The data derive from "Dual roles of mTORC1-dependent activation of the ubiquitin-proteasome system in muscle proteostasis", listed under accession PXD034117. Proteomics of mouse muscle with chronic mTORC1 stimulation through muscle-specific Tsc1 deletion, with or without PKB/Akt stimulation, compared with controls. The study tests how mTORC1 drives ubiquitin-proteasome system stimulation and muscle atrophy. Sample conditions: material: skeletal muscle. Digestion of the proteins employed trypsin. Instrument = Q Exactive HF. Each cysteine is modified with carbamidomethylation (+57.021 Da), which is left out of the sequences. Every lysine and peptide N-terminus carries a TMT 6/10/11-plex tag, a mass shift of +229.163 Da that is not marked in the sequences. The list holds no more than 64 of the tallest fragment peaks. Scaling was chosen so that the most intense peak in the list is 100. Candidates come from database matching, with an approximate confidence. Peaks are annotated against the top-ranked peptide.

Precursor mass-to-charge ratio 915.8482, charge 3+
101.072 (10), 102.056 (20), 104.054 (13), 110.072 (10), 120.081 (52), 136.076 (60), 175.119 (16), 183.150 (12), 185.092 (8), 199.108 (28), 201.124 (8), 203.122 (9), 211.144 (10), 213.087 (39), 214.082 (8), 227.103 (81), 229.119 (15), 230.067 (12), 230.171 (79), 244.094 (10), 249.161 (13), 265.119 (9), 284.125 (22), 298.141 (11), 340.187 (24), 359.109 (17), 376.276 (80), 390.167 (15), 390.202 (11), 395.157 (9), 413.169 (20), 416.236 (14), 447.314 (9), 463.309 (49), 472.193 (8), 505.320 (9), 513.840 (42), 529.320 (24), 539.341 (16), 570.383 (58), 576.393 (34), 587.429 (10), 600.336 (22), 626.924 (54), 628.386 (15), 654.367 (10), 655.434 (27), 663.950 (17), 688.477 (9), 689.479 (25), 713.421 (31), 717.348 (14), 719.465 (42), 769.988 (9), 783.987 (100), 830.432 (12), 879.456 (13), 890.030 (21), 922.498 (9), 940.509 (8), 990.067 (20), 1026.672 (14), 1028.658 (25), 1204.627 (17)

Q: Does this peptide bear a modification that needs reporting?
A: Negative.

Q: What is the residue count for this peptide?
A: The peptide is 20 residues long.

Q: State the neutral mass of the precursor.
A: 2744.523 Da, where the mass equals 3 times (m/z − 1.00728).

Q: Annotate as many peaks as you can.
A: 587.429 (b_1 +K), 688.477 (b_2 +T), 1026.672 (b_5 +PIQ), 513.840 (b_5++), 570.383 (b_6++ +I), 626.924 (b_7++ +L), 655.434 (b_8++ +G), 719.465 (b_9++ +Q), 783.987 (b_10++ +E), 890.030 (b_12++ +PD), 990.067 (b_14++ +AE), 284.125 (PDA internal), 413.169 (EPDA internal), 101.072 (Q immonium), 102.056 (E immonium), 104.054 (M immonium), 136.076 (Y immonium), 230.171 (intact tag)

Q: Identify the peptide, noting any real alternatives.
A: KTPIQILGQEPDAEMVEYLI
Probability correct: 99%
Could also be: none found

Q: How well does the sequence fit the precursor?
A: That is an error of +5.5 ppm, since the calculated m/z is 915.8431.

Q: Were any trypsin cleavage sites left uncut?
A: Missed sites: 1, after K1.

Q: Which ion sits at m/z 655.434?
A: The ion at m/z 655.434 is b_8++, corresponding to the first 8 residues (KTPIQILG), charge 2+.

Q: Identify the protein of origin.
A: Angiomotin (Amot, Q8VHG2), residues 1107 to 1126.